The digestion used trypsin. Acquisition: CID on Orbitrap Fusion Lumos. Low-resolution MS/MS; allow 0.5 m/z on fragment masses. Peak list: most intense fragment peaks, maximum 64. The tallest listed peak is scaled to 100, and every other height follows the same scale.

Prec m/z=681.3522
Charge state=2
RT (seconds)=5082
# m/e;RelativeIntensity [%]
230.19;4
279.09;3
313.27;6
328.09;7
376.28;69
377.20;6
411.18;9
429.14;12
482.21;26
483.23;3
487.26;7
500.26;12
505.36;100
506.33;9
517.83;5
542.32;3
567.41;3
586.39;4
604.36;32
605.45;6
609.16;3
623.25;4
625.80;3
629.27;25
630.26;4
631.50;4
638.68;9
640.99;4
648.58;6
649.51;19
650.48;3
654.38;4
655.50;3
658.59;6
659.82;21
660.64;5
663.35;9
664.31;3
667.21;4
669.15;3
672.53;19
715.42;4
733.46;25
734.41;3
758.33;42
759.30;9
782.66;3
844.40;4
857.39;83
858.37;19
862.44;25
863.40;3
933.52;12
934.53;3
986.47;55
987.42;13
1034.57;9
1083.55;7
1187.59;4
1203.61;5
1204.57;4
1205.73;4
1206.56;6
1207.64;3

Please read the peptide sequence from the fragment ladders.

From precursor m/z 681.3522 and charge 2+, the neutral mass comes to 1360.690 Da.

y-ion ladder, read starting at the C-terminus, from H2O plus a proton (19.018):
y1 376.28: +357.26 = K(+229.16)
y2 505.36: +129.08 = E
y3 604.36: +99.00 = V
y4 733.46: +129.10 = E
y5 862.44: +128.98 = E
y6 933.52: +71.08 = A
y7 1034.57: +101.05 = T
Delta mass, final y ion to intact peptide (MH+): 327.13 = an unresolved gap

b series from the N-terminal end, starting value H+ (1.007):
b? 328.09: +327.08 = an unresolved gap
b? 429.14: +101.05 = T
b? 500.26: +71.12 = A
b? 629.27: +129.01 = E
b? 758.33: +129.06 = E
b? 857.39: +99.06 = V
b? 986.47: +129.08 = E
Mass difference, last b ion to MH+ minus H2O: 357.22 = K(+229.16)

From these steps alone: {327.08}TAEEVEK(tmt).

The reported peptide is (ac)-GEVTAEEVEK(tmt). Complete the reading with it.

327.08 Da is (ac)-GEV, whose residues add up to 327.143.
The whole peptide comes to 1360.692 Da, against 1360.690 measured.

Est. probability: 0.99
Interpreted peaks: 376.28 = y1; 505.36 = y2; 604.36 = y3; 733.46 = y4; 862.44 = y5; 933.52 = y6; 1034.57 = y7; 517.83 = y7^2; 567.41 = y8^2; 328.09 = b3; 429.14 = b4; 500.26 = b5; 629.27 = b6; 758.33 = b7; 857.39 = b8; 986.47 = b9; 487.26 = y2-H2O; 586.39 = y3-H2O; 715.42 = y4-H2O; 844.40 = y5-H2O; 411.18 = b4-H2O; 482.21 = b5-H2O; 672.53 = precursor-H2O^2; 377.20 = y1 13C; 483.23 = b5-H2O 13C; 506.33 = y2 13C; 605.45 = y3 13C; 630.26 = b6 13C; 734.41 = y4 13C; 759.30 = b7 13C; 858.37 = b8 13C; 863.40 = y5 13C; 934.53 = y6 13C; 987.42 = b9 13C